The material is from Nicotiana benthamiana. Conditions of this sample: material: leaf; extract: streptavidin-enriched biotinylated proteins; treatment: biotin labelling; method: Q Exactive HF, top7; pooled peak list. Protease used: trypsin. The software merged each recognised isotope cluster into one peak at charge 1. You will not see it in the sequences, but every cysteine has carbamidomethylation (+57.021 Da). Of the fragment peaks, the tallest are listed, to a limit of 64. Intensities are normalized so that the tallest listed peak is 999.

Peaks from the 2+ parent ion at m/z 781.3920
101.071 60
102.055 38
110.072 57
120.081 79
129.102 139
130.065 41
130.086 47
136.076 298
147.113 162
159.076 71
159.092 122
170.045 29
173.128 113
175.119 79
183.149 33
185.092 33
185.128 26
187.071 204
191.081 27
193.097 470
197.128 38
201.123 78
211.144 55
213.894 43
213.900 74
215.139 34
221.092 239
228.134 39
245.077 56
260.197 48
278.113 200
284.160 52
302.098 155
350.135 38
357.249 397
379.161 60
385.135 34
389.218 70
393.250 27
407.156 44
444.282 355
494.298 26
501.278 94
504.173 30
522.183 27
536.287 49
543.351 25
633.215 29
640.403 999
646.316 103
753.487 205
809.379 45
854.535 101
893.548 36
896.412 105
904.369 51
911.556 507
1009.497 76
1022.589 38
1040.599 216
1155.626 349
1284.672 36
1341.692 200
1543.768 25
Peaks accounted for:
ion	m/z
y1	147.113
y2	260.197
y3	357.249
y4	444.282
y5	543.351
y6	640.403
y7	753.487
y8	854.535
y9	911.556
y10	1040.599
y11	1155.626
y12	1284.672
y13	1341.692
b2	221.092
b3	278.113
b4	407.156
b5	522.183
y1-H2O	129.102
y1-NH3	130.086
y9-H2O	893.548
y10-H2O	1022.589
b5-H2O	504.173
b6-H2O	633.215
b9-H2O	904.369
a2	193.097
a4	379.161
internal-GT	159.076
internal-LP-CO	183.149
internal-SP	185.092
internal-GE	187.071
internal-PV	197.128
internal-LP	211.144
internal-TL	215.139
internal-ED	245.077
internal-PVS	284.160
internal-GED	302.098
internal-YGE	350.135
internal-PVSPL	494.298
immonium E	102.055
immonium Y	136.076
Proposed sequence: GYGEDEGTLPVSPLK
Certainty: 99%
Runners-up: nothing close
Monoisotopic mass: 1560.7672 Da
Error: +1.5 ppm
Bond coverage: 13 of 14
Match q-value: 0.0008
Observed mass: 1560.769 Da
Residues whose order the peaks leave open: G1-Y2